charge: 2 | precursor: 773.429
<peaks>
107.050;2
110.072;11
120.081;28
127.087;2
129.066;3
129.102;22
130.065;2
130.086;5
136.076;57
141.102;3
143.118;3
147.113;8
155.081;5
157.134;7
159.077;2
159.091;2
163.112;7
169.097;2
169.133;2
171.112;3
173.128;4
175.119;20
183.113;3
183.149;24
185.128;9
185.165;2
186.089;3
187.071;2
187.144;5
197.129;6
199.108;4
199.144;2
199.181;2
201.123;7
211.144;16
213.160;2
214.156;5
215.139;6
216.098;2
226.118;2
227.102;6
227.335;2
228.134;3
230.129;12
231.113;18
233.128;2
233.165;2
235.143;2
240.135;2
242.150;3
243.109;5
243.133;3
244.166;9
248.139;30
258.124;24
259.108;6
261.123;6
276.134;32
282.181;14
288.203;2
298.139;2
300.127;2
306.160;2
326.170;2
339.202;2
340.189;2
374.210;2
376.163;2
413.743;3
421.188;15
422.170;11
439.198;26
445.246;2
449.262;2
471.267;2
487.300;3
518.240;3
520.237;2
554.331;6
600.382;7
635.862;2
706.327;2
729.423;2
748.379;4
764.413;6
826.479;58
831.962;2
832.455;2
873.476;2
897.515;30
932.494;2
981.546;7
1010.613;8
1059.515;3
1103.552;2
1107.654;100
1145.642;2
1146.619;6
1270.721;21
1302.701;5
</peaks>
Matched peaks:
y1: 175.119
y2: 288.203
y4: 487.300
y5: 600.382
y6: 729.423
y7: 826.479
y7++: 413.743
y8: 897.515
y8++: 449.262
y10: 1107.654
y10++: 554.331
y11: 1270.721
y11++: 635.862
b2: 276.134
b3: 439.198
b2-H2O: 258.124
b2-NH3: 259.108
b3-H2O: 421.188
b3-NH3: 422.170
b4-H2O: 518.240
a2: 248.139
p-H2O++: 764.413
internal AP-CO: 141.102
internal IA-CO: 157.134
internal AP: 169.097
internal PI-CO: 183.149
internal IA: 185.128
internal PE-CO: 199.108
internal PI: 211.144
internal QL-CO: 214.156
internal EL-CO: 215.139
internal PE: 227.102
internal YP-CO: 233.128
internal QL: 242.150
internal EL: 243.133
internal YP: 261.123
internal PIA: 282.181
internal APE: 298.139
internal PEL: 340.189
internal YPI: 374.210
internal YPIA: 445.246
imm(F): 120.081
imm(Y): 136.076
Top candidate: QFYPIAPELAQLR (very strong)
Calculated monoisotopic mass: 1544.8351 Da | Explained intensity: 72% | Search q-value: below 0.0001 | From protein: Non-ribosomal peptide synthase (MXAN_4601, Q1D3K4) | Position in protein: 132-144 | Residues whose order the peaks leave open: Q1-F2, P4-I5, A10-Q11

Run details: The sample comes from Myxococcus xanthus DK 1622. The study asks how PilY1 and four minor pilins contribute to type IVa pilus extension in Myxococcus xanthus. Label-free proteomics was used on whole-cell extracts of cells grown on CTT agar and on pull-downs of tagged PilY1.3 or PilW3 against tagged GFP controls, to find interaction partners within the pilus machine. Conditions of this sample: strain: DK1622 derivative. Peptides were produced with trypsin as the protease. Instrument | Q Exactive.